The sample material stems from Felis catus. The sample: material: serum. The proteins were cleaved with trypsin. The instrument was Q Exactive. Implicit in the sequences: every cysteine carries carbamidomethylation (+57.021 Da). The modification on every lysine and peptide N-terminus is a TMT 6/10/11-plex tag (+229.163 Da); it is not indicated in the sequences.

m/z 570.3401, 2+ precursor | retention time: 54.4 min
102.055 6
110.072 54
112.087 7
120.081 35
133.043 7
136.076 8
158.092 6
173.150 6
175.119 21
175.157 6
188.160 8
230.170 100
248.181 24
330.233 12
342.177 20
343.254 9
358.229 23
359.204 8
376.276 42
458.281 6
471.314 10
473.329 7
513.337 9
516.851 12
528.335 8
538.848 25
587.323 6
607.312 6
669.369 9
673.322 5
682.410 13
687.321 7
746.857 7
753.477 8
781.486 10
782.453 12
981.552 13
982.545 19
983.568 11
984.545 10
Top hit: QLGPGVPSR (prob. 99%)
PTMs: only the fixed ones; Chemical formula: C47[13C]4H87N14[15N]O14; Calculated mass: 1138.6661 Da; Error: -0.4 ppm; Precursor neutral mass: 1138.666 Da; Termini: one end was not made by the enzyme
Peaks accounted for: y1 175.119 | y3 359.204 | y7 669.369 | y8 782.453 | b1 358.229 | b2 471.314 | b3 528.335 | b5 682.410 | b6 781.486 | y1-NH3 158.092 | y3-NH3 342.177 | a1 330.233 | immonium R-NH3 112.087 | tag ion 230.170